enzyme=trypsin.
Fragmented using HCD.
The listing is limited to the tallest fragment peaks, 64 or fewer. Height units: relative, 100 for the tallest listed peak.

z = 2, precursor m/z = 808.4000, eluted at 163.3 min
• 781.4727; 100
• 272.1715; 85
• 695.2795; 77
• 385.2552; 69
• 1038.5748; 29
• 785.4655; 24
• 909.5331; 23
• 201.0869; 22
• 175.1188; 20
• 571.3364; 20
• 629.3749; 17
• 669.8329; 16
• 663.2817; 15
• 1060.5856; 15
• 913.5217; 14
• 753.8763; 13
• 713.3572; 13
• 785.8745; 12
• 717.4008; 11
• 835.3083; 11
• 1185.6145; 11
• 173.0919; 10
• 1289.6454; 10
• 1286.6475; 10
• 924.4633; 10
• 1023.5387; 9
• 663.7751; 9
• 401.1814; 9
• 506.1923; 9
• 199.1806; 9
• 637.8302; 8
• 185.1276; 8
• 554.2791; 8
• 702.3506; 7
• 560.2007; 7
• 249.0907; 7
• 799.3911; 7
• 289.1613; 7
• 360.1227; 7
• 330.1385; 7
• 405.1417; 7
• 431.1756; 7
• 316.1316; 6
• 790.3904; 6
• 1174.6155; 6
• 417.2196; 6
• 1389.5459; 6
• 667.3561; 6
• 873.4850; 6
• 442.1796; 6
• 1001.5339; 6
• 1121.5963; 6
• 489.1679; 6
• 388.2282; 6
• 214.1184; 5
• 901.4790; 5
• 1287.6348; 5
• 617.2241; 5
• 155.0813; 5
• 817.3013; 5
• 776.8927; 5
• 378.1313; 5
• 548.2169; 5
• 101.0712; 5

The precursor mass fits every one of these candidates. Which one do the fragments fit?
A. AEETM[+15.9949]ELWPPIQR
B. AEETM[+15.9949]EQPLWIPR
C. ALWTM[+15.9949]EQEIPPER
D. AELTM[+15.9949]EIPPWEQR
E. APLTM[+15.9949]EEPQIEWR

Chosen: B (AEETM[+15.9949]EQPLWIPR).

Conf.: probable
Fragment ions: 781.4727 y6+ | 272.1715 y2+ | 385.2552 y3+ | 1038.5748 y8+ | 909.5331 y7+ | 201.0869 b2+ | 175.1188 y1+ | 571.3364 y4+ | 835.3083 b7+ | 1185.6145 y9+ | 173.0919 a2+ | 1286.6475 y10+ | 506.1923 int TM[+15.9949]EQ | 560.2007 b5-H2O+ | 249.0907 int TM[+15.9949] | 799.3911 precursor-H2O++ | 360.1227 int ETM[+15.9949]-H2O | 405.1417 int M[+15.9949]EQ | 431.1756 b4+ | 817.3013 b7-H2O+ | 378.1313 int ETM[+15.9949] | 101.0712 imm(Q)